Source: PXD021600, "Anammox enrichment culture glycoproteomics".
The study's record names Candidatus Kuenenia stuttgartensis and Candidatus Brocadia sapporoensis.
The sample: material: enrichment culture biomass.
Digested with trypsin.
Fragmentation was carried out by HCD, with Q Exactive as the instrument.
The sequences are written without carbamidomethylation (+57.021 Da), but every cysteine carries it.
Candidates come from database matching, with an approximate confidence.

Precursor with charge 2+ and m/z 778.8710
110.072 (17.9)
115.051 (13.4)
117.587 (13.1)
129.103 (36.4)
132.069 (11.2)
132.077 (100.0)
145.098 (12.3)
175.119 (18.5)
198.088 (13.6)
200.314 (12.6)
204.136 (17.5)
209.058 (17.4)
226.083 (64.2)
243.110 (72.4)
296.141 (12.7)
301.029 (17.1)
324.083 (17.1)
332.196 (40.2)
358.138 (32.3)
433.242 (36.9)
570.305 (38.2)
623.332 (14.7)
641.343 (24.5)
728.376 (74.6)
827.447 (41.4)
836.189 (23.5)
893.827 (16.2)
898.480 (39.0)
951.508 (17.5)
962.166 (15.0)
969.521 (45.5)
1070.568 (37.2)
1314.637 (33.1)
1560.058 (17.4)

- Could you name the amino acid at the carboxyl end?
  K, that is, lysine.

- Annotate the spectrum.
  y_2 +GK	204.136
y_4 +GA	332.196
y_5 +T	433.242
y_6 +H	570.305
y_7 +A	641.343
y_8 +S	728.376
y_9 +V	827.447
y_10 +A	898.480
y_11 +A	969.521
y_12 +T	1070.568
y_14 +DE	1314.637
b_2 +NQ	243.110
b_3 +D	358.138
y_1-H2O	129.103
y_7-H2O	623.332
y_11-H2O	951.508
b_2-NH3	226.083
imm H	110.072

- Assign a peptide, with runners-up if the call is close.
  NQDETAAVSAHTGAGK
Confidence in the match: confident

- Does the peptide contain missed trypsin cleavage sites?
  The peptide contains none.